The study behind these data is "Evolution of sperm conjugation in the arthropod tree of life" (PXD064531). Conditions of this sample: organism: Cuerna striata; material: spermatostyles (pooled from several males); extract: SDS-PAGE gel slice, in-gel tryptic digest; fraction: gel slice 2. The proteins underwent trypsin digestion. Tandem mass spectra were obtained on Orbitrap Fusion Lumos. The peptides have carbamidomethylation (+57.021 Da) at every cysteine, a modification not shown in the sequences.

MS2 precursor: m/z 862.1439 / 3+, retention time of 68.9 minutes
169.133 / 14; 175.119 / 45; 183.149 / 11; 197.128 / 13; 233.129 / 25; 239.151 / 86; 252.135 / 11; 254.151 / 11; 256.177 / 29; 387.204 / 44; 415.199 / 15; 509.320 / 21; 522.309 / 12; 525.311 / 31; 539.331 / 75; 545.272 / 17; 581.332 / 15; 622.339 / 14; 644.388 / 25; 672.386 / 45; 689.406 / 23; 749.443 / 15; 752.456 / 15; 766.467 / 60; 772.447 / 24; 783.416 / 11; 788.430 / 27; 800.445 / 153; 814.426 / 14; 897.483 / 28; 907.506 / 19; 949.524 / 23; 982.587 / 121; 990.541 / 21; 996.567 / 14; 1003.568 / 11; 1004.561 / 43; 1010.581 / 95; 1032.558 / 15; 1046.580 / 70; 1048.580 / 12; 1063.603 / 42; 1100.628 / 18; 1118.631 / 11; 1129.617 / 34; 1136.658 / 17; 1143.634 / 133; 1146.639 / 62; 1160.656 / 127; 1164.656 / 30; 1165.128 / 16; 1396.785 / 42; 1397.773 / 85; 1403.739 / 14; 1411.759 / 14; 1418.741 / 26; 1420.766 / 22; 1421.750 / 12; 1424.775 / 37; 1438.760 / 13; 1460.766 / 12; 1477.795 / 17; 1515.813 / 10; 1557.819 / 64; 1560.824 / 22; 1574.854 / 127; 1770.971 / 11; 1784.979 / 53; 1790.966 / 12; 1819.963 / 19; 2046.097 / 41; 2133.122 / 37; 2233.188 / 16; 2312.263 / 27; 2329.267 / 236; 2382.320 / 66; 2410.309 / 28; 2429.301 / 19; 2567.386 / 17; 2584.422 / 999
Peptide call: VRPVGYQPLPGPYPPAEARPPVAR
Reliability: near certain, 99%
Matched intensity: 81%; Neutral mass: 2583.410 Da; Residues the ladder does not order: V1-R2, P3-V4, P8-L9, P12-Y13, P15-E17, A18-R19, P20-A23
Interpreted peaks:
2584.42: p
2329.27: y22
800.45: b7
1143.63: y11-NH3
1160.66: y11
1574.85: y15
982.59: a9
1010.58: b9
239.15: b2-NH3
539.33: y5
1046.58: y10-NH3
2382.32: a23
1557.82: y15-NH3
1146.64: b11-H2O
766.47: y7
1784.98: y17
175.12: y1
672.39: b6
1063.60: y10
1396.79: a13
2046.10: b19
1424.78: b13
2133.12: y20
1164.66: b11
256.18: b2
2410.31: b23
644.39: a6
772.45: a7
949.52: y9-NH3
1420.77: y13
509.32: b5
545.27: internal PVGYQ
1136.66: a11
1477.80: y14
1165.13: y22++
749.44: y7-NH3
415.20: internal PGPY
169.13: internal PV-CO
1403.74: y13-NH3
197.13: internal PV
1460.77: y14-NH3
522.31: y5-NH3
783.42: b7-NH3
254.15: internal PVG
252.14: internal PGP